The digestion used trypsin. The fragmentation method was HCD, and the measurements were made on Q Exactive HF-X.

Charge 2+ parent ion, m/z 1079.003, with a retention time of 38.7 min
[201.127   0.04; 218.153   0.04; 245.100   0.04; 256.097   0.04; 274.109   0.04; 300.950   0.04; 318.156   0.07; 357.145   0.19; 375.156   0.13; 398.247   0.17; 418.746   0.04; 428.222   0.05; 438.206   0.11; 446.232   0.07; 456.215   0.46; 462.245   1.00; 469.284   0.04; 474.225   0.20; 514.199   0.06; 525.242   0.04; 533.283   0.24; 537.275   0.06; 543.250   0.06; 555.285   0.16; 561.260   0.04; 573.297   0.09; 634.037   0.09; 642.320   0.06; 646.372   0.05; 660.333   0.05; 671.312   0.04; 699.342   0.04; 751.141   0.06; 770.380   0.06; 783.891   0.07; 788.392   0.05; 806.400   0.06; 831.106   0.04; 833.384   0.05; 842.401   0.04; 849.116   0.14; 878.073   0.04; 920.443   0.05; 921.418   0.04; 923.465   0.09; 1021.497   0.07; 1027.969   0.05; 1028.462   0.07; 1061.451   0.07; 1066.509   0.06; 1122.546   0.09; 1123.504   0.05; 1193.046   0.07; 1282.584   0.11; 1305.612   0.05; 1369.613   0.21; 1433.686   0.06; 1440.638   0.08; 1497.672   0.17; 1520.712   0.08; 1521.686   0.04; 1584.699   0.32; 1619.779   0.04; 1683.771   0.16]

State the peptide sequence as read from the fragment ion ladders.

The uncharged mass of the precursor at m/z 1079.003 (2+) is 2155.991 Da.

The y series is read from the C-terminus and starts from water plus a proton (19.018):
y2 218.153: +199.135 = possibly A + K
y4 462.245: +244.092 = possibly M(+15.99) + P
y5 533.283: +71.038 = A
y6 646.372: +113.089 = L/I
y7 806.400: +160.028 = C(+57.02)
y8 920.443: +114.043 = N
y9 1021.497: +101.054 = T
y10 1122.546: +101.049 = T
y11 1282.584: +160.038 = C(+57.02)
y12 1369.613: +87.029 = S
y13 1440.638: +71.025 = A
y14 1497.672: +57.034 = G
y15 1584.699: +87.027 = S
y16 1683.771: +99.072 = V
Intact peptide (MH+) less the final y ion: 473.23 = an open gap

Reading from the N-terminal end, the b series starts at a proton (1.007):
b? 274.109: +273.102 = possibly C(+57.02) + L/I, or S + W
b? 375.156: +101.047 = T
b? 474.225: +99.069 = V
b? 573.297: +99.072 = V
b? 660.333: +87.036 = S
b? 788.392: +128.059 = possibly Q, or A + G

The steps fix [gap 273.102]TVVSGASC[Carbamidomethyl]TTNC[Carbamidomethyl]LA[gap 244.092][gap 199.135], where a mass stands for residues that they leave open. L is written for L/I.

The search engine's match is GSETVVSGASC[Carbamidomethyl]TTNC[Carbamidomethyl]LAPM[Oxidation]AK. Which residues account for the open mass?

273.102 Da is GSE, whose residues add up to 273.096.
244.092 Da is PM[Oxidation], whose residues add up to 244.088.
199.135 Da is AK, whose residues add up to 199.132.
Total: 2155.955 Da calculated, 2155.991 Da from the precursor.

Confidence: 95%
Matched peaks: 201.127 is y2-NH3; 218.153 is y2; 245.100 is internal PM[Oxidation]; 256.097 is b3-H2O; 274.109 is b3; 357.145 is b4-H2O; 375.156 is b4; 398.247 is y4-CH4SO; 446.232 is a5; 456.215 is b5-H2O; 462.245 is y4; 469.284 is y5-CH4SO; 474.225 is b5; 533.283 is y5; 555.285 is b6-H2O; 573.297 is b6; 642.320 is b7-H2O; 646.372 is y6; 660.333 is b7; 699.342 is b8-H2O; 770.380 is b9-H2O; 788.392 is b9; 806.400 is y7; 833.384 is y16-H2O++; 842.401 is y16++; 920.443 is y8; 1021.497 is y9; 1122.546 is y10; 1282.584 is y11; 1305.612 is y12-CH4SO; 1369.613 is y12; 1440.638 is y13; 1497.672 is y14; 1520.712 is y15-CH4SO; 1584.699 is y15; 1619.779 is y16-CH4SO; 1683.771 is y16